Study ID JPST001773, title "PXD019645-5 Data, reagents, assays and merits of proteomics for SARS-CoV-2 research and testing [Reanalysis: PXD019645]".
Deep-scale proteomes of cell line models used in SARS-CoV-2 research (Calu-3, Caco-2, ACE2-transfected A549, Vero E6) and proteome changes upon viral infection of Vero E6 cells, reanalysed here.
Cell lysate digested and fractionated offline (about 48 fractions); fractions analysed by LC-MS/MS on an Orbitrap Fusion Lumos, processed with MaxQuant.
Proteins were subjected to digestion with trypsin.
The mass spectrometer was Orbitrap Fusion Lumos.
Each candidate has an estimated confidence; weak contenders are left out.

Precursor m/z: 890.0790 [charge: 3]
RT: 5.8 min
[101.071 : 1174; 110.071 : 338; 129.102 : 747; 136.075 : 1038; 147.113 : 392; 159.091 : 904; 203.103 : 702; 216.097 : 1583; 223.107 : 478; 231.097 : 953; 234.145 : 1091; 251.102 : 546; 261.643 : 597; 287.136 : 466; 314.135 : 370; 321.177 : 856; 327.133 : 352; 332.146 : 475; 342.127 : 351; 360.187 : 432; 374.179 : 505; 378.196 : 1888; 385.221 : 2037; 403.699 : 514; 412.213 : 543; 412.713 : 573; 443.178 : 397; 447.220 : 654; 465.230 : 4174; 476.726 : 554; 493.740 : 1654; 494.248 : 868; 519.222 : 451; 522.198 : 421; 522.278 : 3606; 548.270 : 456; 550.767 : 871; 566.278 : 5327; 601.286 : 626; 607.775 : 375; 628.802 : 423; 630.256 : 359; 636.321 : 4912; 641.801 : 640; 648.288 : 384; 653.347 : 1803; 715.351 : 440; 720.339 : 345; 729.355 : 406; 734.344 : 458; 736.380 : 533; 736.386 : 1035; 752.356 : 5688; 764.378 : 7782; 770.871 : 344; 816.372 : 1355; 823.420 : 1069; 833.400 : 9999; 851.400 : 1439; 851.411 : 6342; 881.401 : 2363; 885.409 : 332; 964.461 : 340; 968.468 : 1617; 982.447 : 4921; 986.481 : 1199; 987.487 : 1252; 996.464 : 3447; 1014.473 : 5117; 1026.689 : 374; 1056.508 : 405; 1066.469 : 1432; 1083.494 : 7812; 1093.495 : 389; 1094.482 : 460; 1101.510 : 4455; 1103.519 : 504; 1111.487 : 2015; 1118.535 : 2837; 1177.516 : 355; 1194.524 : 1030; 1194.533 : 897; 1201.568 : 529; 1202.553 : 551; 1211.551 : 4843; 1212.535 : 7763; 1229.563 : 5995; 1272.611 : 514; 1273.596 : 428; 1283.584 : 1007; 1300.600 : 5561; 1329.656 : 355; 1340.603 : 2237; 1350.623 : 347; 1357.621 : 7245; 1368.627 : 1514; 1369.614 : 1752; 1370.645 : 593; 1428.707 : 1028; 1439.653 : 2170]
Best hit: RVEHNQSYSQAGVTETEWTSGSSK (secure)
Modified residues: none | Monoisotopic mass: 2667.2161 Da | Mass error: -0.3 ppm | Intensity explained: 83% | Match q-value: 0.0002 | Observed mass: 2667.215 Da | Residues whose order the peaks leave open: R1-E3
Explained peaks:
147.113	y1
234.145	y2
321.177	y3
378.196	y4
465.230	y5
566.278	y6
752.356	y7
881.401	y8
982.447	y9
1111.487	y10
1212.535	y11
1368.627	y13
1439.653	y14
720.339	y14(2+)
385.221	b3
522.278	b4
261.643	b4(2+)
636.321	b5
764.378	b6
851.411	b7
1014.473	b8
1101.510	b9
1229.563	b10
1300.600	b11
1357.621	b12
129.102	y1-H2O
360.187	y4-H2O
447.220	y5-H2O
548.270	y6-H2O
734.344	y7-H2O
1194.524	y11-H2O
1350.623	y13-H2O
374.179	b6-NH3(2+)
833.400	b7-H2O
996.464	b8-H2O
1083.494	b9-H2O
1211.551	b10-H2O
1283.584	b11-NH3
641.801	b11-H2O(2+)
1340.603	b12-NH3
885.409	b16-H2O(2+)
736.386	a6
823.420	a7
986.481	a8
1201.568	a10
1272.611	a11
203.103	int. TE-CO
216.097	int. QS
223.107	int. SY-CO
231.097	int. TE
251.102	int. SY
287.136	int. SQA
314.135	int. TET-H2O
332.146	int. TET
101.071	imm Q
110.071	imm H
136.075	imm Y
159.091	imm W
987.487	a8 13C